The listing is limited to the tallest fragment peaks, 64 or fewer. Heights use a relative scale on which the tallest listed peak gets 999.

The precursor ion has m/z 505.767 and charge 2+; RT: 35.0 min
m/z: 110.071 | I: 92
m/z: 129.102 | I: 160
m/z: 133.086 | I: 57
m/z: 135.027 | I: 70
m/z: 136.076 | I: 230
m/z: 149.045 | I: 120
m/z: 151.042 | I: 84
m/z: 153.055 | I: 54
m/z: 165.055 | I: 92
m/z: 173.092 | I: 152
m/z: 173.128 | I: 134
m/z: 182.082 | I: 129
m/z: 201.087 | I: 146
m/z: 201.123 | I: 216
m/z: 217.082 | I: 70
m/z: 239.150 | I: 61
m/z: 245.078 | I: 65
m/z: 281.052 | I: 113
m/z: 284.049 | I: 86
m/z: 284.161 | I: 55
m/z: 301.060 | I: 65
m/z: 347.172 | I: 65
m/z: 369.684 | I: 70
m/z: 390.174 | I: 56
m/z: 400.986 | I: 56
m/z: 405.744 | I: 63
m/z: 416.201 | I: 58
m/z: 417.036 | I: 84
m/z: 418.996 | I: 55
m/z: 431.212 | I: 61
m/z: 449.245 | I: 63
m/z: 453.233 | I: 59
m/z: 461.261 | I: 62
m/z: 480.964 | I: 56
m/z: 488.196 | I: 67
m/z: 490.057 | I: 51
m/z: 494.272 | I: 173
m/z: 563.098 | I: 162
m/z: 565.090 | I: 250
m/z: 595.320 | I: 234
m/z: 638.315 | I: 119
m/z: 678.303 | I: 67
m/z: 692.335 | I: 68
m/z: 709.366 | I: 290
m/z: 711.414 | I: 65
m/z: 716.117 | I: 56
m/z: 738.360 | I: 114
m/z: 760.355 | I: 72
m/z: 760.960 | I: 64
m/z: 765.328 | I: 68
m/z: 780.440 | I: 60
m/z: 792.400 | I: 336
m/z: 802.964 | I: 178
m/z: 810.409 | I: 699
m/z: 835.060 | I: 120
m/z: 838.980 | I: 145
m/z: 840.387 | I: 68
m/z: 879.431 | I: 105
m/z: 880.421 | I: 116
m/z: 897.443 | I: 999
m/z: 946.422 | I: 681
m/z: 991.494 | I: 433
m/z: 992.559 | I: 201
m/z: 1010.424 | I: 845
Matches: {"ISTNTGRVY": "near certain, 99%"}
Modified residues: none; Calculated mass: 1009.5193 Da; Explained intensity: 38%; Cleavages seen: 6 of 8; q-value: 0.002; Protein: Cytoplasmic dynein 2 heavy chain 1 (DYNC2H1, Q8NCM8); Protein positions: 2338-2346; Order not fixed by the main ion series: G6-V8
Assignments: y(1) +Y = 182.08; y(4) +GRV = 494.27; y(5) +T = 595.32; y(6) +N = 709.37; y(7) +T = 810.41; y(8) +S = 897.44; b(2) +IS = 201.12; y(6)-NH3 = 692.34; y(7)-H2O = 792.40; y(8)-H2O = 879.43; y(8)-NH3 = 880.42; b(3)-H2O = 284.16; a(2) = 173.13; Imm-Y = 136.08

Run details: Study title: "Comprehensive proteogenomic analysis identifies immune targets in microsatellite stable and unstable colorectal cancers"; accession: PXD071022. The sample was obtained from Homo sapiens. Recorded for this sample: material: primary tumor tissue (colon); clinical group: colorectal signet ring cell carcinoma; extract: HLA class I peptides (W6/32 immunoprecipitation). Peptides analyzed as is, no protease digest. Measurements were performed with Orbitrap Ascend as the instrument.